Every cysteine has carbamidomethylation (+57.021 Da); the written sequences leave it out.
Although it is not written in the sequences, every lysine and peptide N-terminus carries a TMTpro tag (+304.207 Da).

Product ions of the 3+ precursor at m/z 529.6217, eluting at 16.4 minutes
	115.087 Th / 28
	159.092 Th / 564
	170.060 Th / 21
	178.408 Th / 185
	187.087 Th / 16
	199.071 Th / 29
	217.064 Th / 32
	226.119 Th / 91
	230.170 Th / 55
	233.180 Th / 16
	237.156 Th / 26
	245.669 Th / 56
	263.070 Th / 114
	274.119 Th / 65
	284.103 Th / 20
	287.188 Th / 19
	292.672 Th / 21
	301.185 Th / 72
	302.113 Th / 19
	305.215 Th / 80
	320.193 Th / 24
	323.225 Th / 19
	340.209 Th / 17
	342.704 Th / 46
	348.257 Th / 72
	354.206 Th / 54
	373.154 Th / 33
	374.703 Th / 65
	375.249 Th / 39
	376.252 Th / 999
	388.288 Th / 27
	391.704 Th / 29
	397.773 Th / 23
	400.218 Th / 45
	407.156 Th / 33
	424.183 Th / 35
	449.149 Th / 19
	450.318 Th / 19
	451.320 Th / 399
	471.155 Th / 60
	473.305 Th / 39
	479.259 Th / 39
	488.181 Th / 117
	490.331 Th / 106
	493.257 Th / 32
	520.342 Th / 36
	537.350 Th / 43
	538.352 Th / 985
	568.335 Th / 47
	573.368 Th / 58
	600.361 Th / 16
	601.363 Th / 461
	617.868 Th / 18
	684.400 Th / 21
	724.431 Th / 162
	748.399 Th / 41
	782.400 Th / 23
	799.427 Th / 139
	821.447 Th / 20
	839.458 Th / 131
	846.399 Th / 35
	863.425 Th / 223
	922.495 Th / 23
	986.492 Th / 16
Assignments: {"159.092": "immonium W", "226.119": "int. PQ", "263.070": "int. M[Oxidation]D", "274.119": "int. WS", "302.113": "int. DW", "305.215": "whole tag", "348.257": "a1", "354.206": "y3-17^2", "373.154": "int. PQM[Oxidation]", "376.252": "b1", "449.149": "int. M[Oxidation]DW", "451.320": "y1", "473.305": "b2", "488.181": "int. PQM[Oxidation]D", "520.342": "y2-18", "538.352": "y2", "573.368": "a3", "601.363": "b3", "684.400": "b4-64", "724.431": "y3", "748.399": "b4", "799.427": "b5-64", "821.447": "y4-18", "839.458": "y4", "846.399": "b5-17", "863.425": "b5", "922.495": "y5-64", "986.492": "y5"}
Possible peptides:
* APQM[Oxidation]DWSK | almost certain, 99%
Molecular formula: C58[13C]14H113N13[15N]4O20S | Calculated mass: 1585.8420 Da | Precursor error: +0.8 ppm | Share of listed intensity explained: 78% | Cleavages seen: 7 of 7 | From protein: Na(+)/H(+) exchange regulatory cofactor NHE-RF1 (NHERF1, O14745) | Organism: Homo sapiens

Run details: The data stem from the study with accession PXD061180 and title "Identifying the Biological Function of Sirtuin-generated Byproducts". In terms of species, the sample is from Homo sapiens. Sample details: strain: HCT116; material: cell lysate; extract: soluble fraction after 48-58 °C heat gradient; multiplexed treatments: water control, O-acetyl-ADP-ribose, ADP-ribose, nicotinamide, NAD, AMP (1 mM each). The proteins were cleaved with trypsin. Mass spectrometer: Orbitrap Fusion Lumos. Fragmentation method: HCD.